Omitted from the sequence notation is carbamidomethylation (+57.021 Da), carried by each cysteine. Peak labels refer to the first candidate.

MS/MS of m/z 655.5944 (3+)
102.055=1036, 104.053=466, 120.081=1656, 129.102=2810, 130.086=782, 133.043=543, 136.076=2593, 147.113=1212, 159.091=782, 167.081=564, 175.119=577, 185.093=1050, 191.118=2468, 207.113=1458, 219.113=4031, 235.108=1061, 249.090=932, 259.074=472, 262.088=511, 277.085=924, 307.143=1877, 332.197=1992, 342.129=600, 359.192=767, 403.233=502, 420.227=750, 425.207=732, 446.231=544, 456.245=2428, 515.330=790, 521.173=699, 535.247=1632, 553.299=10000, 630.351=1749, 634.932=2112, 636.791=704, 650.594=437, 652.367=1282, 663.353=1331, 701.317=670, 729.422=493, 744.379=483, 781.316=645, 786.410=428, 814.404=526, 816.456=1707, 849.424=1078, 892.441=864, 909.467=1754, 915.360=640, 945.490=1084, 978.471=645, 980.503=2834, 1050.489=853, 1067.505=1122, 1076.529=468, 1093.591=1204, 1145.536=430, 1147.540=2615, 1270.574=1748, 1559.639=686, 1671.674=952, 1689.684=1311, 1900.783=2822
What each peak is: 147.113: y1, 307.143: y2, 420.227: y3, 535.247: y4, 663.353: y5, 849.424: y6, 978.471: y7, 1270.574: y9, 1559.639: y11, 277.085: b2, 129.102: y1-H2O, 130.086: y1-NH3, 1671.674: y12-NH3, 259.074: b2-H2O, 342.129: b3-CH4SO, 249.090: a2, 102.055: imm(E), 104.053: imm(M), 133.043: imm(C(cam)), 136.076: imm(Y), 159.091: imm(W)
Interpretation: M[+15.9949]EECEYEEWKDICK
Assignment confidence: high, 99%
Mods: oxidation on M1 | Theoretical neutral mass: 1963.7638 Da | Explained intensity: 28% | Bonds covered: 10 of 13 | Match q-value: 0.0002
Looks chimeric with: AFLAQEVPPPDK (2+, m/z 656.35): 219.113: b2, 332.197: b3, 359.192: y3, 403.233: b4, 456.245: y4, 553.299: y5, 652.367: y6, 909.467: y8, 980.503: y9, 1093.591: y10

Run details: Taxonomy: Drosophila melanogaster. Conditions of this sample: strain: w1118; material: sperm from seminal vesicles; time: 7 days old; medium: cornmeal medium. Proteolysis: trypsin. Analysis was carried out on Q Exactive.